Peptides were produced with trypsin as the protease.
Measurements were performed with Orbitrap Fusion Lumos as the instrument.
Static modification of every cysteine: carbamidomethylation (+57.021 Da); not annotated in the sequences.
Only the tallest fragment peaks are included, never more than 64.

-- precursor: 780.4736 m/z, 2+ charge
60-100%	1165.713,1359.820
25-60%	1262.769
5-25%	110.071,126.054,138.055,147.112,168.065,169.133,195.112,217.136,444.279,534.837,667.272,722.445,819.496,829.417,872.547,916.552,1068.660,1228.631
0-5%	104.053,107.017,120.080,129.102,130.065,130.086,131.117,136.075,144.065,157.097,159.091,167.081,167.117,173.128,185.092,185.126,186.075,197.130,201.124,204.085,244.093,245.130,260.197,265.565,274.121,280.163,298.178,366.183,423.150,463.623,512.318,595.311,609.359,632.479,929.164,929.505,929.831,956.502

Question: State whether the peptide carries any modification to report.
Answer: Nope.

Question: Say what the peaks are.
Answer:
y1+ +K 147.112
y2+ +I 260.197
y4+ +PS 444.279
y8+ 872.547
y10+ +PV 1068.660
y10++ 534.837
y11+ +P 1165.713
y12+ +P 1262.769
y13+ +P 1359.820
b2+ +LS 201.124
b3+ +P 298.178
y1-H2O+ 129.102
y1-NH3+ 130.086
b3-H2O+ 280.163
a2+ 173.128
int. SP-CO 157.097
int. SP-H2O 167.081
int. PP-CO 167.117
int. PV-CO 169.133
int. SP 185.092
int. PP 195.112
int. PV 197.130
int. PPVTTL 609.359

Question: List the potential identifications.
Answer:
  LSPPPPVTTLLPSIK - 0.99

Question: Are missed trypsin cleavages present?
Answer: There are none.

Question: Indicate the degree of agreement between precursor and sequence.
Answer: With a calculated m/z of 780.4740, the error comes to -0.5 ppm.